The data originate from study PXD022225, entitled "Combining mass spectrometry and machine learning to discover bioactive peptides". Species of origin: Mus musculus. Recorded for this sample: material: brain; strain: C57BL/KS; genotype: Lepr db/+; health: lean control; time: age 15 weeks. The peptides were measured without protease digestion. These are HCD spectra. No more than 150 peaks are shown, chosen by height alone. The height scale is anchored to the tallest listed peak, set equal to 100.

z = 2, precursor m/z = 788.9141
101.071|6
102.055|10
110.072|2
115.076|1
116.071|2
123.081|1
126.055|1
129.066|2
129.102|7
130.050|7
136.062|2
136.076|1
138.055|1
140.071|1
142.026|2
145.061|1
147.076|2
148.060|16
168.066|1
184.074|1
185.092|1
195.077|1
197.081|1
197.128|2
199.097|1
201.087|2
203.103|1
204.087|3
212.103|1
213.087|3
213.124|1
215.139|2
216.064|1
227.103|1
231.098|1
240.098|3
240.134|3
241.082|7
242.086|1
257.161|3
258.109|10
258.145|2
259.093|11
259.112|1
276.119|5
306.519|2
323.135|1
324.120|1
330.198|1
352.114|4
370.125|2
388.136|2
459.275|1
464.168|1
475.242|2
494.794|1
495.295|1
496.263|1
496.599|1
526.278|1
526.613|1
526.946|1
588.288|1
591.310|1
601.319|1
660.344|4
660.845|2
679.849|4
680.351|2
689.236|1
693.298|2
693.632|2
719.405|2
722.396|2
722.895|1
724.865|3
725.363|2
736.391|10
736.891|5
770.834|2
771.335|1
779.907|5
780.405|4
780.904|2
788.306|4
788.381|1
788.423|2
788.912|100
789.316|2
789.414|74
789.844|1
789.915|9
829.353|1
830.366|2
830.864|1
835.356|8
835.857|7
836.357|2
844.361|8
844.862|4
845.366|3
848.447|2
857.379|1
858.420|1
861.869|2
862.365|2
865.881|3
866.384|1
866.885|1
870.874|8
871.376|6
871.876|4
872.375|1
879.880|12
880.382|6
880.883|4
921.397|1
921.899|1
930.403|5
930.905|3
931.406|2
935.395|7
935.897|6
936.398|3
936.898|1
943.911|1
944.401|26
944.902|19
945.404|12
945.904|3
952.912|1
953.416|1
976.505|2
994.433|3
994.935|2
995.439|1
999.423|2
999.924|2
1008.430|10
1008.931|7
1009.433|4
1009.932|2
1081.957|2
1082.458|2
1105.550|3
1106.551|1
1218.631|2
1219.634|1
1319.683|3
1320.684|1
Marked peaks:
591.310  y(5)
719.405  y(6) +K
848.447  y(7) +E
976.505  y(8) +Q
1105.550  y(9) +E
1218.631  y(10) +I
1319.683  y(11) +T
660.344  y(11)^2+
724.865  y(12)^2+ +E
258.145  b(2) +KE
601.319  b(5) +TIE
858.420  b(7) +QE
679.849  b(11)^2+
736.391  b(12)^2+ +I
240.134  b(2)-18
779.907  prec-18^2+
788.912  prec^2+
101.071  imm. Q
102.055  imm. E
660.845  y(11)^2+ M+1
680.351  b(11)^2+ M+1
725.363  y(12)^2+ M+1
736.891  b(12)^2+ M+1
780.405  prec-18^2+ M+1
780.904  prec-18^2+ M+2
789.414  prec^2+ M+1
789.915  prec^2+ M+2
1106.551  y(9) M+1
1219.634  y(10) M+1
1320.684  y(11) M+1
Proposed peptide: KETIEQEKRSEIS (confidence 0.99)
Modifications: none; Elemental formula: C65H113N19O26; Theoretical neutral mass: 1575.8104 Da; Intensity explained: 41%; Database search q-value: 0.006; Taxon: Mus musculus; Precursor neutral mass: 1575.814 Da